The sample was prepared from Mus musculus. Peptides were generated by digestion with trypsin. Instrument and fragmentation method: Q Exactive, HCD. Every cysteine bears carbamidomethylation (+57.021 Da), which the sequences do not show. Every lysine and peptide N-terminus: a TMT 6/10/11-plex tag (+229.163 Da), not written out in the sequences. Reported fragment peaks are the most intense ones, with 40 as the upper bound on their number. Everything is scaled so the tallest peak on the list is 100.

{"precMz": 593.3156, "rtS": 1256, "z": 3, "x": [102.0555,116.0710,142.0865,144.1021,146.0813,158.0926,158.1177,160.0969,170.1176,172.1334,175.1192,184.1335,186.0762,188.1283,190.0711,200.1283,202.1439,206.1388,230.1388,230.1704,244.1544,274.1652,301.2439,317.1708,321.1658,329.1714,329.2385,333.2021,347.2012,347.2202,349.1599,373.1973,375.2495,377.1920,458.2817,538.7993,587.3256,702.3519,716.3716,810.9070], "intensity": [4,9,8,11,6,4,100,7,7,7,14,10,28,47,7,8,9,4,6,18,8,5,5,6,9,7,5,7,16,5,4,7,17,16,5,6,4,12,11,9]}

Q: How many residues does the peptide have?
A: Its length is 11 residues.

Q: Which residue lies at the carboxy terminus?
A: Arginine [R].

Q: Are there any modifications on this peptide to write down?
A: Nope.

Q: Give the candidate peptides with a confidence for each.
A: VEEDQKEDATR (99%)

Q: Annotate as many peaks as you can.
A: 102.06 = immonium E, 158.09 = y1-NH3+, 175.12 = y1+, 230.17 = intact tag, 301.24 = a1+, 329.24 = b1+, 347.20 = y3+, 458.28 = b2+, 538.80 = y7++, 587.33 = b3+, 702.35 = b4+, 716.37 = b8++

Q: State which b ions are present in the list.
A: b1, b2, b3, b4 and b8.

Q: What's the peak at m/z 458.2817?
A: The ion observed at m/z 458.2817 is b2+. It represents the first 2 residues (VE), charge 1+.

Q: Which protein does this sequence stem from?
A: DnaJ homolog subfamily C member 9 (Dnajc9, Q91WN1), residues 47 to 57.

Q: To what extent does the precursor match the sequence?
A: By calculation the m/z is 593.3159, which means an error of -0.6 ppm.